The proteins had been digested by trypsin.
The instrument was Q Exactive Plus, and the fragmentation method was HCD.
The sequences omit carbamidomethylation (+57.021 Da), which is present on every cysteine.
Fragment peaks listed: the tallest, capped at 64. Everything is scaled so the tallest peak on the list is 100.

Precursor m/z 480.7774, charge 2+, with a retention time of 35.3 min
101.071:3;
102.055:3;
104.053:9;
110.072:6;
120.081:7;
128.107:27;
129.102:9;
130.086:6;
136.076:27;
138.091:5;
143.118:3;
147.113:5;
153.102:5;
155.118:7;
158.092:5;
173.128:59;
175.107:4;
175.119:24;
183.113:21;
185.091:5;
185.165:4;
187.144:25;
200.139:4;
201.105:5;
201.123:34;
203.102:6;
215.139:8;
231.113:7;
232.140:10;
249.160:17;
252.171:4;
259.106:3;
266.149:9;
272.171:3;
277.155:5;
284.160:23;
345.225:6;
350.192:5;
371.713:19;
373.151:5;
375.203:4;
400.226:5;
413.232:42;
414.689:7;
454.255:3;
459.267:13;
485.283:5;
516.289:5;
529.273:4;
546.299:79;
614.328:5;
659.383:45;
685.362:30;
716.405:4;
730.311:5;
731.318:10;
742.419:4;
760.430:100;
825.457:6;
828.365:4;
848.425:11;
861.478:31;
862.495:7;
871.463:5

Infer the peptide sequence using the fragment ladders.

The 2+ precursor ion, m/z 480.7774, has neutral mass 959.540 Da.

y ions, from the C-terminus, starting at water plus a proton (19.018):
y1 175.119: +156.101 = R
y3 345.225: +170.106 = perhaps A + V, or G + L/I (order unknown)
y4 459.267: +114.042 = N
y5 546.299: +87.032 = S
y6 659.383: +113.084 = L/I
y7 760.430: +101.047 = T
y8 861.478: +101.048 = T
Remainder from the last y ion to MH+: 99.07 = V

Reading, N- to C-terminus: VTTLSN[gap 170.106]R (unresolved stretches are given as masses). Mass does not tell L from I, so L stands for either.

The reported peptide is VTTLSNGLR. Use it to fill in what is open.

170.106: GL, 170.106 by calculation
Whole peptide: calculated 959.540 Da, measured 959.540.

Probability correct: 99%
Fragment ions: y7 = 760.430, y5 = 546.299, a2 = 173.128, y6 = 659.383, b2 = 201.123, y8 = 861.478, int TL-CO = 187.144, y1 = 175.119, b3-H2O = 284.160, b2-H2O = 183.113, y7-H2O²⁺ = 371.713, y4 = 459.267, int TL = 215.139, int TT = 203.102, y3 = 345.225, int TT-H2O = 185.091, y1-NH3 = 158.092, int TT-CO = 175.107, y5-NH3 = 529.273, y7-H2O = 742.419, int SNG = 259.106